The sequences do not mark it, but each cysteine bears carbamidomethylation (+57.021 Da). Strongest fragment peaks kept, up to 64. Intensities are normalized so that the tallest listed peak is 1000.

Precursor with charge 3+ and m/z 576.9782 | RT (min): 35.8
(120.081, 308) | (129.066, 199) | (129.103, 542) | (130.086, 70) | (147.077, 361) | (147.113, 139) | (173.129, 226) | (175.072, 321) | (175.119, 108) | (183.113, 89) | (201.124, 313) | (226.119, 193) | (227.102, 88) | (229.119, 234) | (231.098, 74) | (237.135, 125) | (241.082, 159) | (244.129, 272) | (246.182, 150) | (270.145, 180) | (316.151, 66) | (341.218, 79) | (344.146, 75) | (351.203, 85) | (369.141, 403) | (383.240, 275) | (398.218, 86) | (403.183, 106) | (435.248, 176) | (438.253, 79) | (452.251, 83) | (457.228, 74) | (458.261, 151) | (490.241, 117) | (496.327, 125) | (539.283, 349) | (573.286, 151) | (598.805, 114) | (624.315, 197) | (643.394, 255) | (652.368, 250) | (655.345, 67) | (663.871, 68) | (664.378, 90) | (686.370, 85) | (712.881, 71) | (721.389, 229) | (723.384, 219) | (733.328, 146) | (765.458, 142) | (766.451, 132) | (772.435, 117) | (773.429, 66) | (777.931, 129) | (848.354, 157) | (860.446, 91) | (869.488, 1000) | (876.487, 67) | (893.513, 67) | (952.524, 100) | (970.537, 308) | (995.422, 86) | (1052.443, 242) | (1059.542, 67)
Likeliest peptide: SSLDLDKTPEFLHVK
Estimated probability: 99%
Modifications: none | Calculated monoisotopic mass: 1727.9094 Da | Precursor mass error: +1.9 ppm | Matched intensity: 66% | Backbone bonds with an ion: 11 of 14 | Observed mass: 1727.913 Da | Order not fixed by the main ion series: L5-K7
Peak labels:
- y7, 869.49
- y1-H2O, 129.10
- a2, 147.08
- b2, 175.07
- internal SL, 201.12
- y8, 970.54
- immonium F, 120.08
- y3, 383.24
- internal DK, 244.13
- y5, 643.39
- internal LD, 229.12
- y12++, 721.39
- internal SL-CO, 173.13
- internal PEFLHV, 723.38
- internal PEFLH, 624.32
- b3-H2O, 270.15
- y7++, 435.25
- internal LDKT, 458.26
- y2, 246.18
- y1, 147.11
- y13++, 777.93
- y4, 496.33
- internal HV, 237.14
- y6, 772.44
- b4, 403.18
- y8-H2O, 952.52
- y11++ isotope, 664.38
- internal SL-H2O, 183.11
- internal PE, 227.10
- internal FLH, 398.22
- internal DLD, 344.15
- internal LDLD, 457.23
- y12-NH3++, 712.88
- y1-NH3, 130.09
- y11++, 663.87
- internal SLD, 316.15

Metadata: The sample material stems from Sus scrofa domesticus. Experimental condition: material: decellularized heart extracellular matrix hydrogel. Digestion protease: trypsin. Note that the data were acquired on Q Exactive HF with HCD fragmentation.